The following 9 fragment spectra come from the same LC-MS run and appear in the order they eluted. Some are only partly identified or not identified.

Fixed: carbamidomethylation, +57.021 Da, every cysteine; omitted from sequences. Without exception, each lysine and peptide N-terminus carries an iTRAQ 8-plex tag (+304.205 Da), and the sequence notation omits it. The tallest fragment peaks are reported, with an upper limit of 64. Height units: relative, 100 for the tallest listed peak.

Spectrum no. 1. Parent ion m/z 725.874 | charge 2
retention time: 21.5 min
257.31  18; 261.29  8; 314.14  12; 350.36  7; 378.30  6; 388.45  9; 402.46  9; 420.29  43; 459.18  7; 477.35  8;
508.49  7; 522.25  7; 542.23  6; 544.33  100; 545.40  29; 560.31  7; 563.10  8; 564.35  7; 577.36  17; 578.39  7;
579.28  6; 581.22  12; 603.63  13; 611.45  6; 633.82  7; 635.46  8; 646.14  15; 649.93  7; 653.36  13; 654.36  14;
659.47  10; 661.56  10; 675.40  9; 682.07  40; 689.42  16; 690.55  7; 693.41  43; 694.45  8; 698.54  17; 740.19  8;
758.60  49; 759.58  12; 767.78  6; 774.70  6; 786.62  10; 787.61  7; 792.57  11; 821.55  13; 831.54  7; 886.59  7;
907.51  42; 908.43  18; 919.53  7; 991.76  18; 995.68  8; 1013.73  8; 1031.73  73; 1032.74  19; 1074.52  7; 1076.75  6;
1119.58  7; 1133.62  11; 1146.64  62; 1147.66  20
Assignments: 402.46 = y3 | 544.33 = y5 | 659.47 = y6 | 758.60 = y7 | 1031.73 = y10 | 420.29 = b1 | 477.35 = b2 | 578.39 = b3 | 693.41 = b4 | 792.57 = b5 | 907.51 = b6 | 459.18 = b2-H2O | 560.31 = b3-H2O | 675.40 = b4-H2O | 545.40 = y5 isotope | 694.45 = b4 isotope | 759.58 = y7 isotope | 908.43 = b6 isotope | 1032.74 = y10 isotope
Best hit: N(deam)GTDVDAANLR - 0.99
Backbone bonds with an ion: 7 of 10
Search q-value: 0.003
Protein match: Caspase-3 (Casp3, P55213)

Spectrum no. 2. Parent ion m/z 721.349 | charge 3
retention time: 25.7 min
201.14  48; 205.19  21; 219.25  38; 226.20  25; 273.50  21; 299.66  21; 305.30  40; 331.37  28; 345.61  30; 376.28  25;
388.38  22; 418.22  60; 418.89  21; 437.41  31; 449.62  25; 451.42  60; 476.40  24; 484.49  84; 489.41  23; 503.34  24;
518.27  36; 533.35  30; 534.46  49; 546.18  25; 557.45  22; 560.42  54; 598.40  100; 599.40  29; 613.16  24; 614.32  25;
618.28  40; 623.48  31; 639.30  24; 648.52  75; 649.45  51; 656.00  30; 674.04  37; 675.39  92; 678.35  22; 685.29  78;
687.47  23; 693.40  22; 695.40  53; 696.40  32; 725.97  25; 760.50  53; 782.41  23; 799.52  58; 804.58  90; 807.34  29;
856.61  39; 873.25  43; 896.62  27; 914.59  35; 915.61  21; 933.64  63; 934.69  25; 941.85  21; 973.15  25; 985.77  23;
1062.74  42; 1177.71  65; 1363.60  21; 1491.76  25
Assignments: 451.42 = y1 | 226.20 = y1++ | 598.40 = y2 | 799.52 = y4 | 914.59 = y5 | 985.77 = y6 | 873.25 = y13++ | 418.22 = b1 | 489.41 = b2 | 560.42 = b3 | 675.39 = b4 | 804.58 = b5 | 933.64 = b6 | 1062.74 = b7 | 1177.71 = b8 | 1363.60 = b10 | 725.97 = b11++ | 856.61 = b13++ | 782.41 = y4-NH3 | 896.62 = y5-H2O | 599.40 = y2 isotope | 915.61 = y5 isotope | 934.69 = b6 isotope
Best hit: LAADEEEN(deam)ADSNM(ox)K - 0.98
Backbone bonds with an ion: 13 of 13
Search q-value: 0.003
Protein match: Transferrin receptor protein 1 (Tfrc, Q99376)

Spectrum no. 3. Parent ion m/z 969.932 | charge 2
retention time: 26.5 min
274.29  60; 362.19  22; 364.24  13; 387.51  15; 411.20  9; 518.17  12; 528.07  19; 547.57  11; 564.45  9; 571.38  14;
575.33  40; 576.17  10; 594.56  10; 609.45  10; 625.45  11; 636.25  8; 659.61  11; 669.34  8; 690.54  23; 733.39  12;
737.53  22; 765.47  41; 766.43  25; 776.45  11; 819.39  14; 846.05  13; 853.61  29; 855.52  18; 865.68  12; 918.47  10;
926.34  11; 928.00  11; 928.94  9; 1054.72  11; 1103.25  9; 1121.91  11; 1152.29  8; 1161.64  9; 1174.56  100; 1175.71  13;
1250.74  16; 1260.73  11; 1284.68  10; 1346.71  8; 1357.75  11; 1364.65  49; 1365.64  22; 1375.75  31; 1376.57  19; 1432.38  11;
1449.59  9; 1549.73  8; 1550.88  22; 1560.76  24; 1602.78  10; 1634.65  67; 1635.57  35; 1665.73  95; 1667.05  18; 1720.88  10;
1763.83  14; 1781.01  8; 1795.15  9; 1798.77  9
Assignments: 274.29 = y2 | 518.17 = y4 | 575.33 = y5 | 819.39 = y7 | 1174.56 = y10 | 1449.59 = y12 | 362.19 = b1 | 765.47 = b4 | 1364.65 = b9 | 1665.73 = b12 | 1560.76 = y13-NH3 | 1346.71 = b9-H2O | 737.53 = a4 | 576.17 = y5 isotope | 766.43 = b4 isotope | 1175.71 = y10 isotope | 1365.64 = b9 isotope
Best hit: GQGW(diox)PEEEDGEDVR - 0.90
Backbone bonds with an ion: 7 of 13
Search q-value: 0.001
Protein match: Myosin light chain kinase, smooth muscle (Mylk, D3ZFU9)

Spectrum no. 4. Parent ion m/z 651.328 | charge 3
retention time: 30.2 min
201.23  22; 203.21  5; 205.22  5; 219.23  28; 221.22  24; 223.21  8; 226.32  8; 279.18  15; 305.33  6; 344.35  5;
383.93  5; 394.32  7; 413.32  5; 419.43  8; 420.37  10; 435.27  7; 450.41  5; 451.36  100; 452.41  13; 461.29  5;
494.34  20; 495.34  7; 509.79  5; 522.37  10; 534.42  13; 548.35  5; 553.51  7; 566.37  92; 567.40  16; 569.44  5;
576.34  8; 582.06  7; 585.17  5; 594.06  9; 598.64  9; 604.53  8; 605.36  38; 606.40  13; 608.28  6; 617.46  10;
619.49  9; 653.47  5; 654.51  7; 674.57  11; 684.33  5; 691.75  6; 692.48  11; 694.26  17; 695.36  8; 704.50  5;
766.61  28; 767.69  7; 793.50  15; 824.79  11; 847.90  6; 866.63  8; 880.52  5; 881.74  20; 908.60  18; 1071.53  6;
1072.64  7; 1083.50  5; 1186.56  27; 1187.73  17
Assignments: 451.36 = y1 | 226.32 = y1++ | 566.37 = y2 | 653.47 = y3 | 766.61 = y4 | 383.93 = y4++ | 881.74 = y5 | 674.57 = y9++ | 419.43 = b1 | 534.42 = b2 | 605.36 = b3 | 692.48 = b4 | 793.50 = b5 | 908.60 = b6 | 1071.53 = b7 | 1186.56 = b8 | 594.06 = b8++ | 694.26 = b10++ | 548.35 = y2-H2O | 452.41 = y1 isotope | 567.40 = y2 isotope | 606.40 = b3 isotope | 1187.73 = b8 isotope
Best hit: NN(deam)ASTDYDLSDK - 0.50; else N(deam)NASTDYDLSDK - 0.50
The site of the modification is ambiguous.
Protein match: Large ribosomal subunit protein uL3 (Rpl3, P21531)

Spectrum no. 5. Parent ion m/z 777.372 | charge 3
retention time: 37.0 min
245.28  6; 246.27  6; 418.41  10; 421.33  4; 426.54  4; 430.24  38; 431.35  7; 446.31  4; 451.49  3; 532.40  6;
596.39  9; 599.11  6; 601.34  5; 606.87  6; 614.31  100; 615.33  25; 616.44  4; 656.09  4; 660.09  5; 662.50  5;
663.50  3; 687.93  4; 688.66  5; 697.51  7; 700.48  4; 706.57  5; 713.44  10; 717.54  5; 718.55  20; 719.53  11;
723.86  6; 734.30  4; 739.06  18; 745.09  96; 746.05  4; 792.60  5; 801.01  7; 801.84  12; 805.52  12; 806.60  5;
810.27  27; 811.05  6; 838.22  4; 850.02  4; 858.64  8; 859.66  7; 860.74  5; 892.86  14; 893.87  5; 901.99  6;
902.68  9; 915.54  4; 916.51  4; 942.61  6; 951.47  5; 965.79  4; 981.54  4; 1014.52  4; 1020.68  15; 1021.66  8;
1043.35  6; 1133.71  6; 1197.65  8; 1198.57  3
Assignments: 246.27 = y2 | 430.24 = y4 | 614.31 = y6 | 915.54 = y9 | 1197.65 = y11 | 656.09 = y12++ | 418.41 = b1 | 532.40 = b2 | 718.55 = b4 | 805.52 = b5 | 1020.68 = b7 | 1133.71 = b8 | 596.39 = y6-H2O | 606.87 = y12-H3PO4++ | 687.93 = b11-H3PO4++ | 810.27 = b13-H3PO4++ | 858.64 = y8 or b14-H3PO4++ | 745.09 = p-H3PO4+++ | 431.35 = y4 isotope | 615.33 = y6 isotope | 719.53 = b4 isotope | 806.60 = b5 isotope | 1021.66 = b7 isotope | 1198.57 = y11 isotope
Best hit: INSVSSQLS(ph)DGPM(ox)PSPSAR - 0.70; else INSVSSQLS(ph)DGP(ox)MPSPSAR - 0.25
The site of the modification is ambiguous.
Protein match: Receptor-type tyrosine-protein phosphatase N2 (Ptprn2, Q63475)

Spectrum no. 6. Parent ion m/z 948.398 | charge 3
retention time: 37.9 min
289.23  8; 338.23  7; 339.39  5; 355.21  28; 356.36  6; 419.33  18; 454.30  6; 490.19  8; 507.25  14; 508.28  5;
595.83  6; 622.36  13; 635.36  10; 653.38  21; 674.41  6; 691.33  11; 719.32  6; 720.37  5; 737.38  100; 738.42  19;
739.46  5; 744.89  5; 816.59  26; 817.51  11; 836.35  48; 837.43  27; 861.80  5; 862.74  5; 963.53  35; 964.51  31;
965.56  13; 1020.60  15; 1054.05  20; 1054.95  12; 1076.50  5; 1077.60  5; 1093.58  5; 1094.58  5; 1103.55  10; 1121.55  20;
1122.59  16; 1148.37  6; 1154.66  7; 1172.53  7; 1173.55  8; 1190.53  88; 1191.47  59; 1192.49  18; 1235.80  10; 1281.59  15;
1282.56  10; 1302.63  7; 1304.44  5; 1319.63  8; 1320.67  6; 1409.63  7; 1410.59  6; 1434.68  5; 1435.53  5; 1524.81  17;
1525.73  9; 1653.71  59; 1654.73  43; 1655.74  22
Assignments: 289.23 = y2 | 507.25 = y3 | 622.36 = y4 | 737.38 = y5 | 836.35 = y6 | 964.51 = y7 | 1190.53 = y9 | 595.83 = y9++ | 1319.63 = y10 | 1434.68 = y11 | 861.80 = y13++ | 419.33 = b1 | 653.38 = b3 | 816.59 = b4 | 963.53 = b5 | 1020.60 = b6 | 1121.55 = b7 | 1281.59 = b8 | 1409.63 = b9 | 1524.81 = b10 | 1653.71 = b11 | 1054.05 = b15++ | 490.19 = y3-NH3 | 719.32 = y5-H2O | 1076.50 = y8-NH3 | 1172.53 = y9-H2O | 1173.55 = y9-NH3 | 1302.63 = y10-NH3 | 635.36 = b3-H2O | 1103.55 = b7-H2O | 508.28 = y3 isotope | 738.42 = y5 isotope | 817.51 = b4 isotope | 837.43 = y6 isotope | 965.56 = y7 isotope | 1122.59 = b7 isotope | 1191.47 = y9 isotope | 1282.56 = b8 isotope | 1320.67 = y10 isotope | 1410.59 = b9 isotope | 1435.53 = y11 isotope | 1525.73 = b10 isotope | 1654.73 = b11 isotope
Best hit: NSFYM(ox)GTCQDEPEQVDDW(diox)NR - 0.90
Backbone bonds with an ion: 16 of 19
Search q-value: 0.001
Protein match: Nuclear mitotic apparatus protein 1 (Numa1, F1LW91)

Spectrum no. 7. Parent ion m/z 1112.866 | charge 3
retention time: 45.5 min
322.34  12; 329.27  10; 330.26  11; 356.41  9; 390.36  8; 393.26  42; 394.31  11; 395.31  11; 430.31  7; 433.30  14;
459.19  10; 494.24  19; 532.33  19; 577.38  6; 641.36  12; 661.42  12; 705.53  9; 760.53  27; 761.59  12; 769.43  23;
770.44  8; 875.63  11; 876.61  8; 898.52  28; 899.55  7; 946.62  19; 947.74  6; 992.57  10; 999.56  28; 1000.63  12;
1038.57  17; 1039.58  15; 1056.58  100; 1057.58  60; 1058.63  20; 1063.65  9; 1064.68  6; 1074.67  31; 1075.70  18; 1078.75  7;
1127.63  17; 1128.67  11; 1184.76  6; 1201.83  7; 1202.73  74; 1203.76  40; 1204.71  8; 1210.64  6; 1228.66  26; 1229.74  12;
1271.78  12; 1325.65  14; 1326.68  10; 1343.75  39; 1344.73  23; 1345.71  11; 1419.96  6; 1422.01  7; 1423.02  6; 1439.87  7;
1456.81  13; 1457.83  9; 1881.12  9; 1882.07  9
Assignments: 322.34 = y2 | 393.26 = y3 | 494.24 = y4 | 641.36 = y5 | 769.43 = y6 | 898.52 = y7 | 999.56 = y8 | 1056.58 = y9 | 1127.63 = y10 | 1228.66 = y11 | 1343.75 = y12 | 1456.81 = y13 | 433.30 = b1 | 532.33 = b2 | 661.42 = b3 | 760.53 = b4 | 875.63 = b5 | 946.62 = b6 | 1074.67 = b7 | 1202.73 = b8 | 1881.12 = b13 | 1038.57 = y9-H2O | 1210.64 = y11-H2O | 1325.65 = y12-H2O | 1439.87 = y13-NH3 | 1184.76 = b8-H2O | 394.31 = y3 isotope | 761.59 = b4 isotope | 770.44 = y6 isotope | 876.61 = b5 isotope | 899.55 = y7 isotope | 947.74 = b6 isotope | 1000.63 = y8 isotope | 1057.58 = y9 isotope | 1075.70 = b7 isotope | 1128.67 = y10 isotope | 1203.76 = b8 isotope | 1229.74 = y11 isotope | 1457.83 = y13 isotope | 1882.07 = b13 isotope
Best hit: QVEVDAQQCM(diox)LEILDTAGTEQFTAM(ox)R - 0.85
Backbone bonds with an ion: 20 of 25
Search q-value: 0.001

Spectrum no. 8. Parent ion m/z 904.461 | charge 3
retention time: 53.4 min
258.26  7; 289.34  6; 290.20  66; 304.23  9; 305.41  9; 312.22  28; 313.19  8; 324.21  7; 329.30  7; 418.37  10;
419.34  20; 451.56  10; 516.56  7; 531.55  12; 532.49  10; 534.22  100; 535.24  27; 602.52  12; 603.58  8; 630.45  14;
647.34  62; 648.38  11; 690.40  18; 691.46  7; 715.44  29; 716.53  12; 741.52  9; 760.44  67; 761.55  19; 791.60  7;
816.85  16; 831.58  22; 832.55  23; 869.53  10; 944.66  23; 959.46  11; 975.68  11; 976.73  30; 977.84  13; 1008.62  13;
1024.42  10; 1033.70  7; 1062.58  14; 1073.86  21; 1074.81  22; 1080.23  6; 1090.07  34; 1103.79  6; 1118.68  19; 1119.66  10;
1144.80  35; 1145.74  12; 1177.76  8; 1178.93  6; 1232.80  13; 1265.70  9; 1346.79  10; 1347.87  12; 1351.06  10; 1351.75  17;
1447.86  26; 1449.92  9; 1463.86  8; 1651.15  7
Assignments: 290.20 = y2 | 419.34 = y3 | 534.22 = y4 | 647.34 = y5 | 324.21 = y5++ | 760.44 = y6 | 831.58 = y7 | 959.46 = y8 | 1177.76 = y9 | 418.37 = b1 | 531.55 = b2 | 602.52 = b3 | 944.66 = b6 | 1144.80 = b8 | 1346.79 = b10 | 1447.86 = b11 | 976.73 = b15++ | 1090.07 = b17++ | 715.44 = b11-H2O++ or b4 | 535.24 = y4 isotope | 648.38 = y5 isotope | 761.55 = y6 isotope | 1145.74 = b8 isotope | 1178.93 = y9 isotope
Best hit: LLAITQEASDTSW(diox)QALIDEDR - 0.80

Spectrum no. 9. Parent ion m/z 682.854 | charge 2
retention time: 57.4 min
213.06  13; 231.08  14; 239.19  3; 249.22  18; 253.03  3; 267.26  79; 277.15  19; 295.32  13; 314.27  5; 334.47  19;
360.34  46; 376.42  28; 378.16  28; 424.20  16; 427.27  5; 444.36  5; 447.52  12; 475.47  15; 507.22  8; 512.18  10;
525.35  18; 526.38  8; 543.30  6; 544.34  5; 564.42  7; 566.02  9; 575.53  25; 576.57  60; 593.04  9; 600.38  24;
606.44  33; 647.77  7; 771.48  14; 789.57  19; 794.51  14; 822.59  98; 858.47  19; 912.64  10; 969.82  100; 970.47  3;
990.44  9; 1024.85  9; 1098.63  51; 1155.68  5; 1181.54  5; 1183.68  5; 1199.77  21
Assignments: 267.26 = y2 | 543.30 = y4 | 789.57 = y6 | 376.42 = b1 | 447.52 = b2 | 576.57 = b3 | 822.59 = b5 | 969.82 = b6 | 1098.63 = b7 | 1199.77 = b8 | 249.22 = y2-H2O | 525.35 = y4-H2O | 771.48 = y6-H2O | 526.38 = y4-H2O isotope
Best hit: AAEVFFETF - 0.99
Backbone bonds with an ion: 7 of 8
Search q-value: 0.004

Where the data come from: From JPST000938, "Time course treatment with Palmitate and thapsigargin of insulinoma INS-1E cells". The sample originates from Rattus rattus. Conditions of this sample: material: INS-1E insulinoma cells; strain: INS-1E. Digestion protease: trypsin. Acquisition: CID on LTQ Orbitrap Velos. Fragment masses are of low resolution, good to about 0.5 m/z.